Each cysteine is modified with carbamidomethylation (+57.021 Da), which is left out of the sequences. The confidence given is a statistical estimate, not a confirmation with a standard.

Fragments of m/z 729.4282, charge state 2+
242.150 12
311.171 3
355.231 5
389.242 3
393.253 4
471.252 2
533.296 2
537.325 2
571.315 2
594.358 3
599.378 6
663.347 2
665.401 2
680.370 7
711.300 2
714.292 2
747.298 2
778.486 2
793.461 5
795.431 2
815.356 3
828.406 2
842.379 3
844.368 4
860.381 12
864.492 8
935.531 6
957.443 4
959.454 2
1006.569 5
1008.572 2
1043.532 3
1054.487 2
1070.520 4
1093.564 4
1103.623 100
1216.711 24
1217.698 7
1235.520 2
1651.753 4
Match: LQIPAAALFSTLGR
Match confidence: 0.99
Theoretical neutral mass: 1456.8402 Da; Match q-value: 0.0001; Source protein: Nickel-dependent hydrogenase, large subunit (Fjoh_3907, A5FD05); Position in protein: 414-427; Measured neutral mass: 1456.842 Da
Fragment ions: b2 = 242.15 | PAAA internal = 311.17 | b3 = 355.23 | y5 = 533.30 | b6 = 594.36 | y6-NH3 = 663.35 | b7 = 665.40 | y6 = 680.37 | b8 = 778.49 | y7 = 793.46 | y8 = 864.49 | y9 = 935.53 | y10 = 1006.57 | y11 = 1103.62 | y12 = 1216.71

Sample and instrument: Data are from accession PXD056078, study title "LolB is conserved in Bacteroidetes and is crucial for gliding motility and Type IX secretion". The sample originates from Flavobacterium johnsoniae. Protease: trypsin. Spectra from timsTOF Pro.